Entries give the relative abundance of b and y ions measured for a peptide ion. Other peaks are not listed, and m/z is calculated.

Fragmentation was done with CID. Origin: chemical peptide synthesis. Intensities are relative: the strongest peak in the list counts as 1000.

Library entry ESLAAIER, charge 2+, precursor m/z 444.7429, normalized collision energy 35
[175.1190,79][y1] [217.0819,22][b2] [244.6450,2][y4^2+]
[280.1635,8][y5^2+] [304.1616,919][y2] [330.1660,24][b3]
[336.7056,100][y6^2+] [380.2216,3][y7^2+] [401.2031,42][b4]
[417.2456,1000][y3] [472.2402,22][b5] [488.2827,907][y4]
[559.3198,280][y5] [585.3243,13][b6] [672.4039,72][y6]
[714.3668,8][b7] [759.4359,5][y7]

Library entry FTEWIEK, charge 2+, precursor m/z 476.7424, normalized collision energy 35
[147.1128,19][y1] [249.1234,255][b2] [276.1554,45][y2]
[288.1630,1][y4^2+] [352.6843,3][y5^2+] [378.1660,22][b3]
[389.2395,51][y3] [403.2082,17][y6^2+] [564.2453,27][b4]
[575.3188,191][y4] [677.3293,33][b5] [704.3614,1000][y5]
[805.4091,249][y6] [806.3719,159][b6]

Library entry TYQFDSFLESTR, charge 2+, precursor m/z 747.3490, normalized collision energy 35
[265.1183,93][b2] [276.1666,81][y2] [363.1987,336][y3]
[393.1768,176][b3] [420.2165,4][y7^2+] [477.7300,9][y8^2+]
[492.2412,509][y4] [540.2453,159][b4] [551.2642,4][y9^2+]
[605.3253,410][y5] [615.2935,950][y10^2+] [655.2722,199][b5]
[696.8251,91][y11^2+] [742.3043,1][b6] [752.3937,210][y6]
[839.4258,523][y7] [889.3727,129][b7] [954.4527,650][y8]
[1002.4567,195][b8] [1101.5211,1000][y9] [1131.4993,211][b9]
[1218.5314,75][b10] [1229.5797,492][y10] [1319.5790,75][b11]
[1392.6431,1][y11]

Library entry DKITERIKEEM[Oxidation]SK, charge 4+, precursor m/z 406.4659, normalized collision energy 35
[147.1128,21][y1] [179.1103,1][b3^2+] [191.0938,8][y3^2+]
[234.1448,15][y2] [244.1292,38][b2] [286.1678,1][b7^3+]
[294.1530,9][y7^3+] [294.1554,9][b5^2+] [346.1867,65][y8^3+]
[371.8803,33][b9^3+] [372.2060,33][b6^2+] [381.1802,22][y3]
[389.2009,32][y9^3+] [414.8945,14][b10^3+] [422.8835,224][y10^3+]
[428.7480,23][b7^2+] [458.2609,15][b4] [460.5782,1000][y11^3+]
[463.9062,17][b11^3+] [492.7955,83][b8^2+] [492.9169,83][b12^3+]
[503.2765,80][y12^3+] [510.2228,31][y4] [518.7764,32][y8^2+]
[557.3168,5][b9^2+] [583.2977,63][y9^2+] [587.3035,6][b5]
[633.8215,141][y10^2+] [639.2654,42][y5] [690.3636,8][y11^2+]
[695.3558,8][b11^2+] [743.4046,5][b6] [754.4111,1][y12^2+]
[767.3604,3][y6] [856.4887,2][b7] [880.4445,1][y7]
[984.5837,1][b8]

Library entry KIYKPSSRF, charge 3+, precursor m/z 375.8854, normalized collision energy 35
[166.0863,10][y1] [203.1284,1][b3^2+] [205.1133,1][y3^2+]
[242.1863,11][b2] [267.1759,14][b4^2+] [297.1557,416][y5^2+]
[315.7023,55][b5^2+] [359.2183,6][b6^2+] [361.2032,112][y6^2+]
[405.2496,29][b3] [409.2194,37][y3] [442.7349,477][y7^2+]
[496.2514,92][y4] [499.2769,1000][y8^2+] [533.3446,64][b4]
[593.3042,399][y5] [721.3992,23][y6] [884.4625,1][y7]

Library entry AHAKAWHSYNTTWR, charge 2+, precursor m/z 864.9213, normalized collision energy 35
[280.1404,159][b3] [361.1983,40][y2] [408.2354,81][b4]
[445.2250,30][b8^2+] [462.2459,100][y3] [464.2196,22][y7^2+]
[479.2725,179][b5] [563.2936,163][y4] [625.7887,94][y9^2+]
[634.3020,27][b11^2+] [661.3073,140][y10^2+] [665.3518,371][b6]
[677.3365,71][y5] [725.3547,344][y11^2+] [760.8733,750][y12^2+]
[802.4107,705][b7] [829.4028,419][y13^2+] [840.3999,274][y6]
[889.4427,53][b8] [927.4319,702][y7] [1052.5061,40][b9]
[1064.4908,1000][y8] [1166.5490,29][b10] [1250.5702,909][y9]
[1267.5967,14][b11] [1321.6073,604][y10] [1368.6444,32][b12]
[1449.7021,200][y11] [1520.7394,140][y12] [1554.7236,89][b13]

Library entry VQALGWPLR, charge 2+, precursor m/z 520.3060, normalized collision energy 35
[175.1190,14][y1] [228.1343,321][b2] [286.1712,1][y4^2+]
[288.2030,8][y2] [299.1714,271][b3] [371.2239,2][y6^2+]
[385.2558,446][y3] [406.7425,10][y7^2+] [412.2554,176][b4]
[469.2769,83][b5] [470.7718,78][y8^2+] [571.3351,198][y4]
[628.3566,594][y5] [655.3562,250][b6] [741.4406,285][y6]
[752.4090,5][b7] [812.4777,1000][y7] [865.4930,24][b8]
[940.5363,5][y8]